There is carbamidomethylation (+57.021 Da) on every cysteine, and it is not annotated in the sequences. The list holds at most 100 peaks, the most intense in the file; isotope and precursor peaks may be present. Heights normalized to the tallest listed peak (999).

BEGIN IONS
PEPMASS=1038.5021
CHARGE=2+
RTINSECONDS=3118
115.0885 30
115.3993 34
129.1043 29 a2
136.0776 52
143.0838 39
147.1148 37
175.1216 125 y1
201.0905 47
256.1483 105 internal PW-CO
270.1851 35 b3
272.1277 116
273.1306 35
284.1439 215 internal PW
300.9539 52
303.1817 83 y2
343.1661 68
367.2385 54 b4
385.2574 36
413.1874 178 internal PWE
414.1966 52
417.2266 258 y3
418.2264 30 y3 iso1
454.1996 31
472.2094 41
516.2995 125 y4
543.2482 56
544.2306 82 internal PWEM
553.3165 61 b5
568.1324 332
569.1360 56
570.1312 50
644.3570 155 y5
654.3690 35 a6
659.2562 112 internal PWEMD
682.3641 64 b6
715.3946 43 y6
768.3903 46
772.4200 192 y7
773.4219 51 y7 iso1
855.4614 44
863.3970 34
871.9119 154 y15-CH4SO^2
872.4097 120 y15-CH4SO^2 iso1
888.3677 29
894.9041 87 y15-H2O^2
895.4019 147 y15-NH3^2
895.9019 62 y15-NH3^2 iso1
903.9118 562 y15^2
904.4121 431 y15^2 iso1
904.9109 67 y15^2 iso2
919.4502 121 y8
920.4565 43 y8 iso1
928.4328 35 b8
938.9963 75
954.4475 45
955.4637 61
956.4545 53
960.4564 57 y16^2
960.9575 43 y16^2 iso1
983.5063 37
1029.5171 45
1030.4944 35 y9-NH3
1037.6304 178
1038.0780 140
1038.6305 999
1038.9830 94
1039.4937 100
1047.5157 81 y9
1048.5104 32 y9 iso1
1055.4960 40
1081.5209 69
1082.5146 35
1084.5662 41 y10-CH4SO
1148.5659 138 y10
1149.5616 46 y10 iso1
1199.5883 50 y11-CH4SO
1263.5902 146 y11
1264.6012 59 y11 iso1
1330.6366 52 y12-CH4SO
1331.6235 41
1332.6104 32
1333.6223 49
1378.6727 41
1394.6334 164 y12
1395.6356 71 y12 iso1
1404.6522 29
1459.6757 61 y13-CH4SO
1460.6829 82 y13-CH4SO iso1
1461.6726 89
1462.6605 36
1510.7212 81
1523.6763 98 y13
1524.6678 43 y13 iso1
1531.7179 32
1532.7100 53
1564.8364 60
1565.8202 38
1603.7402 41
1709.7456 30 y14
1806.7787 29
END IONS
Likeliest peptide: VGLPWEMDTQM[Oxidation]GAQVNQR
ID confidence: 99%
Close rivals: none found
Monoisotopic mass: 2074.9564 Da | Precursor error: +16.0 ppm | Intensity explained: 57% | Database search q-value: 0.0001 | Source protein: Putative aldehyde dehydrogenase AldA (BTBSAS_90104, A0A1D2JTI4) | Position in protein: 315-332 | Organism: Brochothrix thermosphacta | Observed mass: 2074.990 Da | Stretches of unproven order: V1-G2

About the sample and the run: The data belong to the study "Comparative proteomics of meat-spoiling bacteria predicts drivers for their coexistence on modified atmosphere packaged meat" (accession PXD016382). Sample conditions: material: bacterial cells; medium: meat simulation medium; time: exponential growth phase. For digestion, trypsin was used. Data were collected with HCD fragmentation on Q Exactive HF-X.